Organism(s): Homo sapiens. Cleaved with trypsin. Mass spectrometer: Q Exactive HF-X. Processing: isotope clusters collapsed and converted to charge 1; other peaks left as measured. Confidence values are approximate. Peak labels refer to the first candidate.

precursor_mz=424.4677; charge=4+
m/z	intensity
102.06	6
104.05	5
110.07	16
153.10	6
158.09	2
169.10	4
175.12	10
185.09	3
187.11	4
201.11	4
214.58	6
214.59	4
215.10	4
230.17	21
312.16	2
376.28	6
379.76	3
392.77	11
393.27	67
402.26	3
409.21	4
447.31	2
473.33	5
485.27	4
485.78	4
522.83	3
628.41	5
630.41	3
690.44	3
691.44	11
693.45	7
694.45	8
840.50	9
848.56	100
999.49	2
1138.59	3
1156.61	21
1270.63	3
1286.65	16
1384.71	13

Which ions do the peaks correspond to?
102.06 immonium E
104.05 immonium M
110.07 immonium H
158.09 y(1)-17
175.12 y(1)
187.11 a(2)
215.10 b(2)
230.17 intact tag
312.16 b(3)
409.21 b(4)
485.27 y(6)^2+
485.78 y(6)^2+ 13C
840.50 y(5)
1138.59 y(8)-17
1286.65 y(9)

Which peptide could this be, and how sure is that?
VDPPMGEEGNHK[TMT6plex]R
Certainty: high, 99%

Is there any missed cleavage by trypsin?
The number of missed sites is 1: after K12.

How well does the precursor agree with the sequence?
A theoretical m/z of 424.4675 puts the error at +0.5 ppm.

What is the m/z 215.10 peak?
Identity of m/z 215.10: b(2) - the first 2 residues (VD), charge 1+.